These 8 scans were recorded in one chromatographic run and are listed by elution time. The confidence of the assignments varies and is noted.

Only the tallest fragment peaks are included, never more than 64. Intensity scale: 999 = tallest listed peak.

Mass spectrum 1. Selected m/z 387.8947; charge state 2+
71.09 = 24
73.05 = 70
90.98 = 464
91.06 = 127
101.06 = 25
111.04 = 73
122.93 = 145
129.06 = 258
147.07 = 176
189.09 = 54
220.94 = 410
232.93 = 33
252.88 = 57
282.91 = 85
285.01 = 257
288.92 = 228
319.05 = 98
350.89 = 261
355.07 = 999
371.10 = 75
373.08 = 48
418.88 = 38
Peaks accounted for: none made
Candidate: unassigned

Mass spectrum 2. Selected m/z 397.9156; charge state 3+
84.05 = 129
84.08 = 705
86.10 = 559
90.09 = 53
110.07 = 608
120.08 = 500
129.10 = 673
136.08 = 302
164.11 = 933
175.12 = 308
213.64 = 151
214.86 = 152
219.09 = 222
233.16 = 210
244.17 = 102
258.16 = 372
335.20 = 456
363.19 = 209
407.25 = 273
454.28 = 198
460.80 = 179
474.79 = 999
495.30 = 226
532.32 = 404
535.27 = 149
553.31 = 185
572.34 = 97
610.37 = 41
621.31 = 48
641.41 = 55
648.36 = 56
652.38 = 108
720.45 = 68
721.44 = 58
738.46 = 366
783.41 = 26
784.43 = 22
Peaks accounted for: none made
Candidate: none found

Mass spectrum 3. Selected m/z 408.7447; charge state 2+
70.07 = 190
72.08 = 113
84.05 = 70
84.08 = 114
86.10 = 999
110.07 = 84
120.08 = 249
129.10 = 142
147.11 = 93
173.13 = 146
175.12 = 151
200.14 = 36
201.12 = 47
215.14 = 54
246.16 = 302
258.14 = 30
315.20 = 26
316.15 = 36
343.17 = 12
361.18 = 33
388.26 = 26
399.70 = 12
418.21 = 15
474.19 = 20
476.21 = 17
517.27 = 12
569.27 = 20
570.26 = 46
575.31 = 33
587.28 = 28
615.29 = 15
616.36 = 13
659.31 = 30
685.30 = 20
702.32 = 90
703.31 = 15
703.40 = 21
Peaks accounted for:
147.11 → y1 +K
388.26 → y3 +LQ
703.40 → y6 +SEV
201.12 → b2 +IS
129.10 → y1-H2O
258.14 → y2-NH3
173.13 → a2
316.15 → internal SEV
72.08 → imm(V)
84.05 → imm(E-H2O)
84.08 → imm(K-NH3)
86.10 → imm(L/I)
Candidate: ISEVLQK
How sure: 45%

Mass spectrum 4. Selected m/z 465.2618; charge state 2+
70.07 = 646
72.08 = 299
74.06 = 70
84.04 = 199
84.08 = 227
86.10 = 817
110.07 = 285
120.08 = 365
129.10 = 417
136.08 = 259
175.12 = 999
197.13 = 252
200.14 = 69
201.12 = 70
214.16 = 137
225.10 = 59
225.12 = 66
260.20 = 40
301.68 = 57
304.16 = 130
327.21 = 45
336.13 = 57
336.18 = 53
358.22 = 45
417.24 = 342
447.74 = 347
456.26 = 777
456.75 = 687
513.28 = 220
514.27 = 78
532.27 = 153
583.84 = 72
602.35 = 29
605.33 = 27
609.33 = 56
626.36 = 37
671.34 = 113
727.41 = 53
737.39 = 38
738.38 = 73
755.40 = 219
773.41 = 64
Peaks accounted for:
175.12 → y1 +R
417.24 → y3 +EL
532.27 → y4 +D
513.28 → b4
755.40 → b6 +EL
671.34 → y5-NH3
336.18 → y5-NH3^2+
225.12 → b2-NH3
737.39 → b6-H2O
738.38 → b6-NH3
214.16 → a2
727.41 → a6
456.26 → p-H2O^2+
456.75 → p-NH3^2+
84.04 → imm(E-H2O)
86.10 → imm(L/I)
Candidate: QLRDELR
How sure: 35%
Competing matches: RIQDLER, 10%; RLQDLER, 10%

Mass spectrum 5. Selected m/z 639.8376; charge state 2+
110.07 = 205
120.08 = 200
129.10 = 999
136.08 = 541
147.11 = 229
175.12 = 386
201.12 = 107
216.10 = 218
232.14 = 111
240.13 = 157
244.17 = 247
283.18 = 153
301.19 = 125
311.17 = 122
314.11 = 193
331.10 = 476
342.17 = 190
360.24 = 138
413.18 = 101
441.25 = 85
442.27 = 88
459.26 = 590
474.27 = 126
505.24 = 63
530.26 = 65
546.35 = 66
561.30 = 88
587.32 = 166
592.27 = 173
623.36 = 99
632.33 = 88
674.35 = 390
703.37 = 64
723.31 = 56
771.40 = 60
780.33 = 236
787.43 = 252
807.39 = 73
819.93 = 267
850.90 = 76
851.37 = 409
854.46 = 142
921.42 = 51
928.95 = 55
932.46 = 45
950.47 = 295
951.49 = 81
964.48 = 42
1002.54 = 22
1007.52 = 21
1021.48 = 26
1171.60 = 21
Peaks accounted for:
147.11 → y1 +K
459.26 → y5
587.32 → y7 +GA
674.35 → y8 +S
787.43 → y9 +L
216.10 → b3 +AGS
129.10 → y1-H2O
441.25 → y5-H2O
311.17 → b4-H2O
136.08 → imm(Y)
Candidate: AGSLYLSGAPGTGK
How sure: 90%
Modifications: none
Chemical formula: C56H91N15O19
Monoisotopic mass: 1277.6616 Da
From protein: Cell division control protein 6 homolog (Cdc6, O89033)
Protein's organism: Mus musculus
Order taken from the database: A1-S3, L4-Y5, G8-A9, P10-G13

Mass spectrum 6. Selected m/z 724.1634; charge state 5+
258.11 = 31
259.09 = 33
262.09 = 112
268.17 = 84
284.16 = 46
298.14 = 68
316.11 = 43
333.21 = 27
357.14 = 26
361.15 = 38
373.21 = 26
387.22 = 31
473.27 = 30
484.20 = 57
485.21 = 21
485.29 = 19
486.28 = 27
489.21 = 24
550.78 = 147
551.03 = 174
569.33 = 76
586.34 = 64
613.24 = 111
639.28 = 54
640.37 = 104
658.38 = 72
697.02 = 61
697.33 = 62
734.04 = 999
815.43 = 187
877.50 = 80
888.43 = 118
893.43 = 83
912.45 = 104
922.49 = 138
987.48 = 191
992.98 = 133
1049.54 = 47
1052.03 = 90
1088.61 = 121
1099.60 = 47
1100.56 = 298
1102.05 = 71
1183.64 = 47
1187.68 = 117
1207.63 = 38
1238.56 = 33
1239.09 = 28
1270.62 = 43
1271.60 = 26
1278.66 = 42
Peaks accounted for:
815.43 → y14^2+
922.49 → y16^2+ +TI
1052.03 → y19^2+ +GSD
1100.56 → y20^2+ +P
734.04 → y20^3+
387.22 → b4
658.38 → b7 +SLA
1270.62 → b13
268.17 → b3-H2O
569.33 → b6-H2O
640.37 → b7-H2O
258.11 → internal EAG
259.09 → internal EE
298.14 → internal APE
316.11 → internal GEE
357.14 → internal PGSD
373.21 → internal TSLA
484.20 → internal PEAGE
613.24 → internal PEAGEE
Candidate: ATLTSLAPEAGEEFPGSDTIHSSKERPSLAFNTR
How sure: 60%

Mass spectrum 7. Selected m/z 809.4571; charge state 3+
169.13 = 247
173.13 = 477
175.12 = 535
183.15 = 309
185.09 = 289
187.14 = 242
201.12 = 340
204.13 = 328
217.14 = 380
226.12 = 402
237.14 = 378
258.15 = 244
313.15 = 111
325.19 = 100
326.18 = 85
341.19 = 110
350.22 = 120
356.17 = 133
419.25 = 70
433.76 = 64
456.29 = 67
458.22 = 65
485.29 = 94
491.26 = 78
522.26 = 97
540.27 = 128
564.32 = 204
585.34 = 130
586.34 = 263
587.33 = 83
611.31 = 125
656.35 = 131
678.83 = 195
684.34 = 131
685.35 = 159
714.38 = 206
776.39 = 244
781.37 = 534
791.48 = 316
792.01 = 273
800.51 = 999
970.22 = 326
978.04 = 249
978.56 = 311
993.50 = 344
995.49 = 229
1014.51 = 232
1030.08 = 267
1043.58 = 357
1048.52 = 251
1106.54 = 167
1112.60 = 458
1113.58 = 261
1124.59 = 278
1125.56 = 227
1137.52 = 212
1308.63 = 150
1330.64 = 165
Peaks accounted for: none made
Candidate: no confident match

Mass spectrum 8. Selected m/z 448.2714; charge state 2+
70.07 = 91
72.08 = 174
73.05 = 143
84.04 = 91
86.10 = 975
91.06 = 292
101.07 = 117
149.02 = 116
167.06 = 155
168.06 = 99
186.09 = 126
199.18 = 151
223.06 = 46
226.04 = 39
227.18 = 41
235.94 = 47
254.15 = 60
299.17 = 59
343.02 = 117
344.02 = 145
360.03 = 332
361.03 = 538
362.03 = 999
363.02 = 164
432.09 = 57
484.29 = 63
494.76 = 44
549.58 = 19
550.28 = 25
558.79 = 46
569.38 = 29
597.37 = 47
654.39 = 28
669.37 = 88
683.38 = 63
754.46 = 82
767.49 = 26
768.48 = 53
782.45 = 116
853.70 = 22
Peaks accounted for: none made
Candidate: no reliable match

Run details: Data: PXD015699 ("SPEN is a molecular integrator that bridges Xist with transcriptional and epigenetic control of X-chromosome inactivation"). The biological material was derived from Mus musculus. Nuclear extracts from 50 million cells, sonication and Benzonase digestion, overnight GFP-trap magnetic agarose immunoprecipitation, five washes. Recorded for this sample: material: nuclear extract; extract: GFP-trap immunoprecipitate. Proteolysis: trypsin. Which instrument and fragmentation? Q Exactive HF-X and HCD.